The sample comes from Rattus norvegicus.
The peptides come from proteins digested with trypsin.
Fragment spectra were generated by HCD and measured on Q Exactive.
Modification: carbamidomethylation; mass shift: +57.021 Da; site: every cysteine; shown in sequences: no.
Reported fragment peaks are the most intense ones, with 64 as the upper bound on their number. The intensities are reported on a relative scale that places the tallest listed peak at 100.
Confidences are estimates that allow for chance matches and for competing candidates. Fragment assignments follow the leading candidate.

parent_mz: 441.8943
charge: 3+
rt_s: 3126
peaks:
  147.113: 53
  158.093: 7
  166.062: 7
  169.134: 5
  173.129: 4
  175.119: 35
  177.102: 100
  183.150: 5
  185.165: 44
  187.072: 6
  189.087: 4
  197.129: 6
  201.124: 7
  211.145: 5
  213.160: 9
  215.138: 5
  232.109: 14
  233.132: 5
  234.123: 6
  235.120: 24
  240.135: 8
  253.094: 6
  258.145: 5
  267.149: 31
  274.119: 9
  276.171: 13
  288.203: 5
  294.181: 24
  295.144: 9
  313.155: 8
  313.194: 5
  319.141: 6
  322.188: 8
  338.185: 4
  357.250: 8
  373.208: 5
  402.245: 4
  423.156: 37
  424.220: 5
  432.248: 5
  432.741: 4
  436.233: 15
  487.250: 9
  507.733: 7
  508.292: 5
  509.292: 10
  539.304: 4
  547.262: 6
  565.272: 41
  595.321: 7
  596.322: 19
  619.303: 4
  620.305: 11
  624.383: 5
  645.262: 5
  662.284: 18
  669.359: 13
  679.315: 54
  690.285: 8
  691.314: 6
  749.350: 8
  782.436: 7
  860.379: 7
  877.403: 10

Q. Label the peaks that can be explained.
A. y1 at 147.113, y3 at 373.208, y5 at 487.250, y7 at 749.350, y8 at 877.403, y9^2 at 507.733, b2 at 213.160, y2-H2O at 258.145, y8-NH3 at 860.379, a2 at 185.165

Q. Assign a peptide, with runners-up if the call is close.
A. VIPHQFDGGPEK (99%)